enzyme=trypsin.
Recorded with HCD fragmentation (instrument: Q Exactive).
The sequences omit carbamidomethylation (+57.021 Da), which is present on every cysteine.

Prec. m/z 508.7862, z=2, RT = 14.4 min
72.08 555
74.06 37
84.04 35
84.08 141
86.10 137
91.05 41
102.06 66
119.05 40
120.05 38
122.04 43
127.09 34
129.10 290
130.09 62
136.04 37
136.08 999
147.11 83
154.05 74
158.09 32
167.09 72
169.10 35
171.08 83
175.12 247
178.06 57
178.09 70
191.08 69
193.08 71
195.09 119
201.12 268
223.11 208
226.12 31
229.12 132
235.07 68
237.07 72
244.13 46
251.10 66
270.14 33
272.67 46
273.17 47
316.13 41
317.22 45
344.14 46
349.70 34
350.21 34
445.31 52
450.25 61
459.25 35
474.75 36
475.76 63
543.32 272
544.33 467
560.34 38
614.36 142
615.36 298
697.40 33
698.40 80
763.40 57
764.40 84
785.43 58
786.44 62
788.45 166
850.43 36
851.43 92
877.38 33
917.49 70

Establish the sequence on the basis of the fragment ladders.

The neutral mass is 1015.558 Da for the 2+ precursor at m/z 508.7862.

y ions, from the C-terminus, starting at water plus a proton (19.018):
y1 147.11: +128.09 = K
y3 317.22: +170.11 = possibly A + V, or G + L/I (order not shown)
y4 445.31: +128.09 = K
y5 560.34: +115.03 = D
y7 788.45: +228.11 = possibly D + L/I, or E + V, or M + P (order not shown)
y8 917.49: +129.04 = E
From the last y ion up to MH+: 99.08 = V

For the b series, read from the N-terminus and start from a proton (1.007):
b2 229.12: +228.11 = possibly D + L/I, or E + V, or M + P (order not shown)
b3 344.14: +115.02 = D

b 344.14 plus y 560.34 differs from the neutral mass plus two protons by 113.09 = L/I

What the steps support is VEDLDK(170.11 Da)K; they leave the rest open. Leu and Ile weigh the same, so both are written L.

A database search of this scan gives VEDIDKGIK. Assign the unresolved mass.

170.11 = GI (calculated 170.106)
Peptide mass: 1015.555 Da (calculated).

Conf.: firm, 99%
Assigned peaks: 72.08 [imm. V]; 129.10 [y1-H2O]; 201.12 [a2]; 788.45 [y7]; 84.08 [imm. K-NH3]; 86.10 [imm. L/I]; 229.12 [b2]; 147.11 [y1]; 917.49 [y8]; 102.06 [imm. E]; 130.09 [y1-NH3]; 450.25 [y8-H2O^2]; 445.31 [y4]; 344.14 [b3]; 317.22 [y3]; 560.34 [y5]; 459.25 [y8^2]; 84.04 [imm. E-H2O]